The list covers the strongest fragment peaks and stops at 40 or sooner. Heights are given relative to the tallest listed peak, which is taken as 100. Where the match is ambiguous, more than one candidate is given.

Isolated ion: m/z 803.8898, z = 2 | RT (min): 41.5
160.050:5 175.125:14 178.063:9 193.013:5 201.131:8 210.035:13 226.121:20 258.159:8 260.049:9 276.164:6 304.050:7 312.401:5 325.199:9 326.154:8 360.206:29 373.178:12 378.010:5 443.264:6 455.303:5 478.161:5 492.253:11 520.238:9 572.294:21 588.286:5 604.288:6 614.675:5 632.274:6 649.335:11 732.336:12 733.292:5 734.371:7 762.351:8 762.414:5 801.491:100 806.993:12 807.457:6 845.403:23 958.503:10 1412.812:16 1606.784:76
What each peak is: y1 +R 175.125; y3 +GQ 360.206; y5 +PD 572.294; y6 +C[Carbamidomethyl] 732.336; y7 +L 845.403; y8 +L 958.503; b2 +KE 258.159; b3 +D 373.178; b4 +F 520.238; b6 +EL 762.351; b5-NH3 632.274; a4 492.253; prec 1606.784
Proposed peptide: KEDFELLC[Carbamidomethyl]PDGQR 99%
Modified residues: carbamidomethylation on C8; Molecular formula: C68H107N19O24S; Calculated mass: 1605.7457 Da; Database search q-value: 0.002; From protein: Serotransferrin (INHCA, A0A8C0TKF4); Species: Canis lupus

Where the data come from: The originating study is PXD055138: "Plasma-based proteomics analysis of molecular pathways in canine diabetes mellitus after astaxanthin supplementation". The origin of the sample is Canis lupus familiaris. The sample: material: blood plasma (pooled within group); health: diabetes mellitus; time: day 0; method: nano-LC C18, positive mode, Q-TOF compact, label-free. The enzyme used for digestion was trypsin.